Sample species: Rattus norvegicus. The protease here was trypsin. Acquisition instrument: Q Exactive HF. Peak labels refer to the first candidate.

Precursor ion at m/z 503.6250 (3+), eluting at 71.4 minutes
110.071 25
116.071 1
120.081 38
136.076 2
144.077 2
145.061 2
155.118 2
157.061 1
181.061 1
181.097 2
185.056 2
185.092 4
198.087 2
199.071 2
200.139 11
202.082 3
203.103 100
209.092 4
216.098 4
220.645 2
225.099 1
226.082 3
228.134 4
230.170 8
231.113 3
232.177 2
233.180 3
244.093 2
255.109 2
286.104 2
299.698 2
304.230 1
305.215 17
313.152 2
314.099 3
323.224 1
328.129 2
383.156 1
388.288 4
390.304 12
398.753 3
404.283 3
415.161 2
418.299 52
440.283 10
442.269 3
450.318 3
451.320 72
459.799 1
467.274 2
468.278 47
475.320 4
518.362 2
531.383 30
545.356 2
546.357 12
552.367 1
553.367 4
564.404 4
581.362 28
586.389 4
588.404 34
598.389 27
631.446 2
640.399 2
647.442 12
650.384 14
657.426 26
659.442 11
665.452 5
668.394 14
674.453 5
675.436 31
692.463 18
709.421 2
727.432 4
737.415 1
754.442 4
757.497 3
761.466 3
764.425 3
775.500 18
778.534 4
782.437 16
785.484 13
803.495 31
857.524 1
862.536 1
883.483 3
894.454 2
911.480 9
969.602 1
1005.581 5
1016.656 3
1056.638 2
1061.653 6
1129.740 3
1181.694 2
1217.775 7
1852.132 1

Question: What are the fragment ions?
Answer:
120.081	F immonium
136.076	Y immonium
299.698	y2^2
305.215	whole tag
440.283	a1
451.320	y1
468.278	b1
553.367	a2
581.362	b2
598.389	y2
640.399	a3
650.384	b3-H2O
668.394	b3
709.421	y3-H2O
727.432	y3
754.442	a4
764.425	b4-H2O
782.437	b4
883.483	a5
894.454	b5-NH3
911.480	b5

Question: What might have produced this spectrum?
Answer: [+304.2071]-YLSNEFK[+304.2071]
ID confidence: 0.99

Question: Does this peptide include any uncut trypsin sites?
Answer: No missed sites.